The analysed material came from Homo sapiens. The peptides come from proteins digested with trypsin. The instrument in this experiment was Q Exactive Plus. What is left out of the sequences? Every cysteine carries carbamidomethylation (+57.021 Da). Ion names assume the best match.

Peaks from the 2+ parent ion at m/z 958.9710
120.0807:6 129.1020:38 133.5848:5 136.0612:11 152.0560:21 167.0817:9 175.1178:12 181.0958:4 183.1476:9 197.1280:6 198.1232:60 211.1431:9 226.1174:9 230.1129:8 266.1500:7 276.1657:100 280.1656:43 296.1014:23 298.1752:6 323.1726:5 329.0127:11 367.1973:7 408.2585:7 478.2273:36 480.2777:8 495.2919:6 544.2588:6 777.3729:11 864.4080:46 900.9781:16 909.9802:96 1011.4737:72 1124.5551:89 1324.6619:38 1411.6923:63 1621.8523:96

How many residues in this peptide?
A total of 17 residues.

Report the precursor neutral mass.
(m/z − 1.00728) × 2 = 1915.927 Da.

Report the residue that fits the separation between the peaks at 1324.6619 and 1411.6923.
The peaks are 87.0304 apart, matching serine (S) with residue mass 87.0320.

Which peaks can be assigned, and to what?
175.1178 -> y1 +R, 276.1657 -> y2 +T, 478.2273 -> y4 +SD, 777.3729 -> y7 +ALD, 864.4080 -> y8 +S, 1011.4737 -> y9 +F, 1124.5551 -> y10 +L, 1324.6619 -> y12 +SI, 1411.6923 -> y13 +S, 1621.8523 -> y15 +PL, 296.1014 -> b2 +KS(+79.97), 198.1232 -> b2-H3PO4, 408.2585 -> b4-H3PO4, 495.2919 -> b5-H3PO4, 909.9802 -> prec-H3PO4²⁺, 183.1476 -> internal PL-CO, 211.1431 -> internal PL, 280.1656 -> internal PLS-H2O, 298.1752 -> internal PLS, 120.0807 -> immonium F

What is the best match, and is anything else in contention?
{"KS(+79.97)PLSSILFSALDSDTR": "secure"}